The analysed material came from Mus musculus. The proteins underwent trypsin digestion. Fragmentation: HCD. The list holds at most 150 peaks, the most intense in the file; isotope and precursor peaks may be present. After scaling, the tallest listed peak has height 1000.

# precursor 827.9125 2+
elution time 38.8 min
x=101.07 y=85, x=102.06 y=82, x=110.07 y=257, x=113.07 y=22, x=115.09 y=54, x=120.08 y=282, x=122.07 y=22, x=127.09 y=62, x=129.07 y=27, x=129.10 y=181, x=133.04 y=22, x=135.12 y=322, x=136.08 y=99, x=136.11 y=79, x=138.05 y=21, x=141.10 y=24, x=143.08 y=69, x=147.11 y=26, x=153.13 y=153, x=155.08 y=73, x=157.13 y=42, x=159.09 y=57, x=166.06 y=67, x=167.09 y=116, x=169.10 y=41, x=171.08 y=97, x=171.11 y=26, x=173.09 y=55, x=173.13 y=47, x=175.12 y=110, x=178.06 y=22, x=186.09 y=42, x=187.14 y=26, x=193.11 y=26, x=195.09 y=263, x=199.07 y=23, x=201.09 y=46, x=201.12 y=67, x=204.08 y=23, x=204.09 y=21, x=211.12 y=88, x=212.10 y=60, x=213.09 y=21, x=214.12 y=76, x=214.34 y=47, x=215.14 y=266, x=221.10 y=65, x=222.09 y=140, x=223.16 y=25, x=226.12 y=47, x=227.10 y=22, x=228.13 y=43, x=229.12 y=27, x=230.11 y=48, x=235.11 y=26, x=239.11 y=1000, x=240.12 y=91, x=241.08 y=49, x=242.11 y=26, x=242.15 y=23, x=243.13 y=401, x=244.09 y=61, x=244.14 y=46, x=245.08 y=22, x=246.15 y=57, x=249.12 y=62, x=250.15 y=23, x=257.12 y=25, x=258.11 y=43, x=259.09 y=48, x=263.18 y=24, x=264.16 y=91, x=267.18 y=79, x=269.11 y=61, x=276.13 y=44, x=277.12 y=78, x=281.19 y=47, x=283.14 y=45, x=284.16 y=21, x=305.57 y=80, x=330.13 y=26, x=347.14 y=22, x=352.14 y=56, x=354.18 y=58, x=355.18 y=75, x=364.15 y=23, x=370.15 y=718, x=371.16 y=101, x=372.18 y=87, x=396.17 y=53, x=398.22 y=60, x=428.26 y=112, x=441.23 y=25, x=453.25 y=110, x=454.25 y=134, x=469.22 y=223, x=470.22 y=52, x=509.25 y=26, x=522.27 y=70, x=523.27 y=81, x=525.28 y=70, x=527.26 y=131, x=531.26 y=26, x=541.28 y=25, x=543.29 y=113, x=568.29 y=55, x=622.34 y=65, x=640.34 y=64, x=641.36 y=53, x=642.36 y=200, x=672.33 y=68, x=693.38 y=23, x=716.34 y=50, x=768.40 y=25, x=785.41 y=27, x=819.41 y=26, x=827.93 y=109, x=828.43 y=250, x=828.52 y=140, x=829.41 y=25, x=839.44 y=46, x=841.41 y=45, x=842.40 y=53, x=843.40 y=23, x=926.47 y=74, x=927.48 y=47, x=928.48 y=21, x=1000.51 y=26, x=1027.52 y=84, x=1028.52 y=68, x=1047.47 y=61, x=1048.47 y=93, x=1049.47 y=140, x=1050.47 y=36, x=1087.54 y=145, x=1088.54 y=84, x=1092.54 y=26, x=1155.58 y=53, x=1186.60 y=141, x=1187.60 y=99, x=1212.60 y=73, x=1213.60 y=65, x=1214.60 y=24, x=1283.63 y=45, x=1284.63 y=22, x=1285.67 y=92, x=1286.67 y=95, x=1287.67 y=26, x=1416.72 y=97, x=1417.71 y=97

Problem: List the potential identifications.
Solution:
* THMVVSNTLEDFQK(+6)	near certain

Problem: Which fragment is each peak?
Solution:
y1: 153.13
y2: 281.19
y3: 428.26
y4: 543.29
y5: 672.33
y6: 785.41
y8: 1000.51
y9: 1087.54
y10: 1186.60
y11: 1285.67
y12: 1416.72
b2: 239.11
b3: 370.15
b4: 469.22
b5: 568.29
y1-H2O: 135.12
y1-NH3: 136.11
y2-H2O: 263.18
y2-NH3: 264.16
b2-H2O: 221.10
b3-H2O: 352.14
a2: 211.12
a4: 441.23
imm(Q): 101.07
imm(E): 102.06
imm(H): 110.07
imm(F): 120.08
b2 isotope: 240.12
b3 isotope: 371.16
b4 isotope: 470.22
y9 isotope: 1088.54
y10 isotope: 1187.60
y11 isotope: 1286.67
y11 2nd isotope: 1287.67

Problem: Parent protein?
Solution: Bifunctional glutamate/proline--tRNA ligase (Eprs1, Q8CGC7), residues 1422 to 1435.

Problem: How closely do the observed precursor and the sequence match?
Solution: Compared with the calculated m/z (827.9137), the error amounts to -1.4 ppm.

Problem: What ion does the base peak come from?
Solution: What appears at m/z 239.11 is b2, namely the first 2 residues (TH), charge 1+.

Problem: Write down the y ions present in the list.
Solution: y1, y2, y3, y4, y5, y6, y8, y9, y10, y11 and y12.